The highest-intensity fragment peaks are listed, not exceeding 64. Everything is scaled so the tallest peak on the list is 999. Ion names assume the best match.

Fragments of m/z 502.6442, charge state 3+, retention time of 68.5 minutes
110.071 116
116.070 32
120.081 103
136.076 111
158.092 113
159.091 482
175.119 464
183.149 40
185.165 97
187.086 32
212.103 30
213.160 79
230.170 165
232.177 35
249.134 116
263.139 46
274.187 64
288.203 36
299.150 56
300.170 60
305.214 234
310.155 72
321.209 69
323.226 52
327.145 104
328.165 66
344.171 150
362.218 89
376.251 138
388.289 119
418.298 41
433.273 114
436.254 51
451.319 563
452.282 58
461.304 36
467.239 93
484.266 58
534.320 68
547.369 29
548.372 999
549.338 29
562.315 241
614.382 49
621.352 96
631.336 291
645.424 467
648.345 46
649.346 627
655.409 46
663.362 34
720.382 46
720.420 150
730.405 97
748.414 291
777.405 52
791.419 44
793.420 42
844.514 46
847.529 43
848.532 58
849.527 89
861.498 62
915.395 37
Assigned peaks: 548.372 [y(2)+] | 649.346 [b(4)+] | 451.319 [y(1)+] | 645.424 [y(3)+] | 631.336 [b(4)-H2O+] | 748.414 [b(5)+] | 562.315 [b(3)+] | 305.214 [intact tag] | 720.420 [a(5)+] | 376.251 [b(1)+] | 433.273 [b(2)+] | 730.405 [b(5)-H2O+] | 185.165 [internal VL-CO] | 621.352 [a(4)+] | 213.160 [internal VL] | 534.320 [a(3)+] | 861.498 [b(6)+]
Putative IDs:
1. [TMTpro]-AGESVLPPK[TMTpro]: near certain
Modifications: a TMTpro tag on the N-terminus and a TMTpro tag on K9 | Elemental formula: C56[13C]14H118N12[15N]4O19 | Monoisotopic mass: 1504.9110 Da | Error: -0.2 ppm | Matched intensity: 55% | Backbone bonds with an ion: 8 of 8 | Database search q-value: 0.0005 | Source protein: Protein PRRC2C (Prrc2c, Q3TLH4) | Residues: 1499-1507 | Taxon: Mus musculus | Measured neutral mass: 1504.911 Da | Order not shown by the fragments: none

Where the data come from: Sample organism: Mus musculus. Experimental condition: material: chondrocytes; extract: total protein (unenriched); fraction: 06. The peptides come from proteins digested with trypsin. Acquisition instrument: Orbitrap Fusion Lumos.